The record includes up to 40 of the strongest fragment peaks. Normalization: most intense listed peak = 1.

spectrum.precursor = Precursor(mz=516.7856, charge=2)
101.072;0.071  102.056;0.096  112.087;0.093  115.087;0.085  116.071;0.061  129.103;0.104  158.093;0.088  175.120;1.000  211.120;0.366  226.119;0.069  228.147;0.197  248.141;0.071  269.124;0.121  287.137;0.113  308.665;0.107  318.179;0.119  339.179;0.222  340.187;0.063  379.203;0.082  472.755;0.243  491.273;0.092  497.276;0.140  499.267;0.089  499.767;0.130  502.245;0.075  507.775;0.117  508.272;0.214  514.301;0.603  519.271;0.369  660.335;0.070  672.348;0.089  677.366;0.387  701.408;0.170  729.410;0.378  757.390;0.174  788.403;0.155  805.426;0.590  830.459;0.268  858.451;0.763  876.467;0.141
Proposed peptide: ARQYPLER, 0.99
Chemical formula: C45H73N15O13
Calculated mass: 1031.5512 Da
Error: +5.2 ppm
Matched intensity: 82%
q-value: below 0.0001
Protein match: Elongation factor G (fusA, A0A8S0W1Y7)
Order taken from the database: A1-R2
Fragment ions: 175.120 = y1+ | 514.301 = y4+ | 677.366 = y5+ | 805.426 = y6+ | 228.147 = b2+ | 519.271 = b4+ | 308.665 = b5++ | 729.410 = b6+ | 858.451 = b7+ | 158.093 = y1-NH3+ | 287.137 = y2-NH3+ | 497.276 = y4-NH3+ | 660.335 = y5-NH3+ | 788.403 = y6-NH3+ | 472.755 = y7-NH3++ | 211.120 = b2-NH3+ | 339.179 = b3-NH3+ | 502.245 = b4-NH3+ | 491.273 = a4+ | 830.459 = a7+ | 507.775 = precursor-H2O++ | 508.272 = precursor-NH3++ | 340.187 = internal PLE | 101.072 = imm(Q) | 102.056 = imm(E) | 112.087 = imm(R-NH3)

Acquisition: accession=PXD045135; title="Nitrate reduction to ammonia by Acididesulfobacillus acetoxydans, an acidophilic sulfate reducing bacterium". organism=Acididesulfobacillus acetoxydans. Experimental condition: strain: DSM 29876; material: cells; medium: anoxic basal medium with glycerol and yeast extract; time: mid-exponential phase; treatment: nitrate as electron acceptor (20 mM nitrate). Protease used: trypsin. These are HCD spectra acquired on Orbitrap Exploris 480.